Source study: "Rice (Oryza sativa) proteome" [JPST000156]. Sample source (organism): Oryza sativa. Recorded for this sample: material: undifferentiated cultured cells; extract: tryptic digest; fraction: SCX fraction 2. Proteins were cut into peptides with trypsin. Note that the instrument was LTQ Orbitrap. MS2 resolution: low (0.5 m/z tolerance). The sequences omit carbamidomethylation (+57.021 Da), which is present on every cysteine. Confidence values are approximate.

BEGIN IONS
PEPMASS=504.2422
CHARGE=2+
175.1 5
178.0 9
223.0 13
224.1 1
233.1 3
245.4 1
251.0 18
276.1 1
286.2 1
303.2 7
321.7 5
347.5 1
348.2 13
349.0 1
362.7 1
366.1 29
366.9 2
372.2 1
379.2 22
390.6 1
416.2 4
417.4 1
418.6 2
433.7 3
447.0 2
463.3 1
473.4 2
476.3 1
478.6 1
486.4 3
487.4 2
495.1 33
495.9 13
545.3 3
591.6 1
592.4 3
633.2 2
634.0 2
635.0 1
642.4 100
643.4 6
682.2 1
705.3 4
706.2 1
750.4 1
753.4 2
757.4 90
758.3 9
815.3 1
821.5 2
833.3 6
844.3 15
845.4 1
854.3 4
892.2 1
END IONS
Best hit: YSDPELQR
Certainty: confident
PTMs: none
Elemental formula: C43H66N12O16
Precursor error: -2.1 ppm
Cleavages seen: 7 of 7
Protein's organism: Oryza sativa
Precursor neutral mass: 1006.470 Da
Order taken from the database: none
Annotation: 175.1 is y1, 223.0 is a2, 233.1 is b2-H2O, 251.0 is b2, 303.2 is y2, 321.7 is y5^2, 348.2 is b3-H2O, 366.1 is b3, 366.9 is b3 13C, 379.2 is y6^2, 416.2 is y3, 417.4 is y3 13C, 495.1 is precursor-H2O^2, 545.3 is y4, 592.4 is b5, 642.4 is y5, 643.4 is y5 13C, 705.3 is b6, 706.2 is b6 13C, 757.4 is y6, 758.3 is y6 13C, 833.3 is b7, 844.3 is y7, 845.4 is y7 13C